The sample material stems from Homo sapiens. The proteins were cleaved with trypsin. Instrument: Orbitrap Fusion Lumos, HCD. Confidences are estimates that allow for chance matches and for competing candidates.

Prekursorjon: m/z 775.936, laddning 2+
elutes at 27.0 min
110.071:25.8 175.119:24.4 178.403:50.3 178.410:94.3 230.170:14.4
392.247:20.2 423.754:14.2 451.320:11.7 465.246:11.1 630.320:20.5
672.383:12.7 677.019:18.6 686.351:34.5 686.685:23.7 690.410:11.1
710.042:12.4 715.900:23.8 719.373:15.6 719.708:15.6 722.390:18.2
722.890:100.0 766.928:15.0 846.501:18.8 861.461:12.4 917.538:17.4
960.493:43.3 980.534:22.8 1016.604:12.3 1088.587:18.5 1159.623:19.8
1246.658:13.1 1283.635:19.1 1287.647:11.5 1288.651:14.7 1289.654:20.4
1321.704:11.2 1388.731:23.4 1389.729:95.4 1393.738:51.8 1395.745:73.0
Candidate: (tmtpro)-SAGGIGVAVSC(cam)IR
Probability correct: 99%
Mods: a TMTpro tag on the N-terminus and carbamidomethylation on C11; Cleavages seen: 7 of 12; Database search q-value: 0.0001; Organism: Homo sapiens
Peak labels:
* 175.119 = y1
* 861.461 = y8
* 1088.587 = y11
* 1159.623 = y12
* 392.247 = b1
* 690.410 = b5
* 846.501 = b7
* 917.538 = b8
* 1016.604 = b9
* 766.928 = prec-18^2+